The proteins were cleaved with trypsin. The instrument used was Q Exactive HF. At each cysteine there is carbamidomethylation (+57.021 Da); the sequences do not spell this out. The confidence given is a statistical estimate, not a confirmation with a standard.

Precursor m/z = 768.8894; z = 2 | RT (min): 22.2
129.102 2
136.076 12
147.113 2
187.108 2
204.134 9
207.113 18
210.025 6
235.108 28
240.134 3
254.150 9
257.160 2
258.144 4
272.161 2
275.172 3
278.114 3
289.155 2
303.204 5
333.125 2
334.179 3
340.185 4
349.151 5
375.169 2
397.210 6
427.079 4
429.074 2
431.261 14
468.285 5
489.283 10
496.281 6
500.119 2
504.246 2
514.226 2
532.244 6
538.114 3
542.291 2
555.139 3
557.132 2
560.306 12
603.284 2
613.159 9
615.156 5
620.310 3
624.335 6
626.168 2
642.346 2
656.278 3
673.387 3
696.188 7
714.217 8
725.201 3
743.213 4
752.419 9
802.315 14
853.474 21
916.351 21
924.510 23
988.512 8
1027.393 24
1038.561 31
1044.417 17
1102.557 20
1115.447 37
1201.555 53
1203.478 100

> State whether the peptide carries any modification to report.
Yep: oxidation on M7.

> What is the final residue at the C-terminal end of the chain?
K, that is, lysine.

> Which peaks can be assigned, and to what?
147.11 (y1 +K) | 275.17 (y2 +Q) | 431.26 (y4 +GV) | 560.31 (y5 +E) | 673.39 (y6 +L) | 988.51 (y9 +AM[+15.9949]P) | 1102.56 (y10 +N) | 272.16 (b3 +ASI) | 620.31 (b6 +YNA) | 129.10 (y1-H2O) | 257.16 (y2-H2O) | 258.14 (y2-NH3) | 542.29 (y5-H2O) | 853.47 (y8-CH4SO) | 924.51 (y9-CH4SO) | 1038.56 (y10-CH4SO) | 254.15 (b3-H2O) | 532.24 (b5-NH3) | 603.28 (b6-NH3) | 136.08 (immonium Y)

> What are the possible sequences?
ASIYNAM[+15.9949]PLEGVQK (very high)